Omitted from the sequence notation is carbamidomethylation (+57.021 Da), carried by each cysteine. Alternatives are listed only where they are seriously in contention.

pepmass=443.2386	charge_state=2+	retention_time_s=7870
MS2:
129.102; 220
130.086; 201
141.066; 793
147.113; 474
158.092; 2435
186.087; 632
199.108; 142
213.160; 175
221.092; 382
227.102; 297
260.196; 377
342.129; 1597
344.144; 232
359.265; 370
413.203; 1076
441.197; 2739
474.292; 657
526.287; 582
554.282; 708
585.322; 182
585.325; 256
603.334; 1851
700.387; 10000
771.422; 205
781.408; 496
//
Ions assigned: 147.113 y1; 260.196 y2; 359.265 y3; 474.292 y4; 603.334 y5; 700.387 y6; 771.422 y7; 186.087 b2; 129.102 y1-H2O; 130.086 y1-NH3; 585.325 y5-H2O; 158.092 a2; 199.108 internal PE-CO; 213.160 internal VI; 227.102 internal PE; 342.129 internal PED; 344.144 internal EDV; 441.197 internal PEDV; 554.282 internal PEDVI
Candidate sequences:
#1 NAPEDVIK: 99%
Modifications: none; Formula: C38H64N10O14; Explained intensity: 87%; Bond coverage: 7 of 7; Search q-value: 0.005; Protein: Phosphoenolpyruvate carboxykinase [GTP] (pckG, A0A6N2S620); Location: 15-22; Stretches of unproven order: none

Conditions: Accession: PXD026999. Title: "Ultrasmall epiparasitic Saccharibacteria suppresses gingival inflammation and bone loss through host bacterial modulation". The origin of the sample is Schaalia odontolytica. The sample: material: cell wall; medium: brain heart infusion (BHI) broth; time: 24 h growth; extract: mutanolysin-released cell wall proteins. The digestion used trypsin. The data come from Orbitrap Fusion.